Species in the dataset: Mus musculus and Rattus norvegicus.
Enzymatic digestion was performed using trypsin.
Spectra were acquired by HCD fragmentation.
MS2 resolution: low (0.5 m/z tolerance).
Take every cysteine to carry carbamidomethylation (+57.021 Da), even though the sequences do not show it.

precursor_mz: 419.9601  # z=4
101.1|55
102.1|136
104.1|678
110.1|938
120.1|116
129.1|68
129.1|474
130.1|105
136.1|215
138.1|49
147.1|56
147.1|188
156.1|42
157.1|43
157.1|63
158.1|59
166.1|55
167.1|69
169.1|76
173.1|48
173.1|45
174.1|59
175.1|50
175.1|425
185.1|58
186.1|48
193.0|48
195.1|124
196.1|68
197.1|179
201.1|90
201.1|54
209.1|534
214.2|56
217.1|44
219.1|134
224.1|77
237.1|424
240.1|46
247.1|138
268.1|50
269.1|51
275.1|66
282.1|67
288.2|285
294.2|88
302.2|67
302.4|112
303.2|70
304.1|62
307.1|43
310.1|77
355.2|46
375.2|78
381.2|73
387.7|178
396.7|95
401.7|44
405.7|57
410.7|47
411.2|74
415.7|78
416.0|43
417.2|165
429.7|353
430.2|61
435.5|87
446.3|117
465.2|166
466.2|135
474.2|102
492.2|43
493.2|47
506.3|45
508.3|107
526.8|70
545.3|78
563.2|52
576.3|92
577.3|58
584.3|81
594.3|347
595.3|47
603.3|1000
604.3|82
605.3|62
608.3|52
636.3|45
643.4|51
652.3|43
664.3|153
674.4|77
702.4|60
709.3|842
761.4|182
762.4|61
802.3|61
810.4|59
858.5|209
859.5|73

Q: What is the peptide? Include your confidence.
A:
1. KECWVVGRSEAEAR, probability 85%
2. TLVM(+15.99)LDEQGEQLER, probability 5%

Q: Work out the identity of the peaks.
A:
* 101.1 = a1
* 175.1 = y1
* 288.2 = y5++
* 375.2 = y3
* 446.3 = y4
* 474.2 = y12+++
* 508.3 = b8++
* 576.3 = a4
* 802.3 = b6

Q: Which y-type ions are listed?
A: y1, y3, y4, y5 and y12.

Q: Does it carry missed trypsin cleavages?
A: After K1 and R8; 2 in total.

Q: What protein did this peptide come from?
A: Valine--tRNA ligase, mitochondrial (Vars2, Q3U2A8, Mus musculus), residues 548 to 561.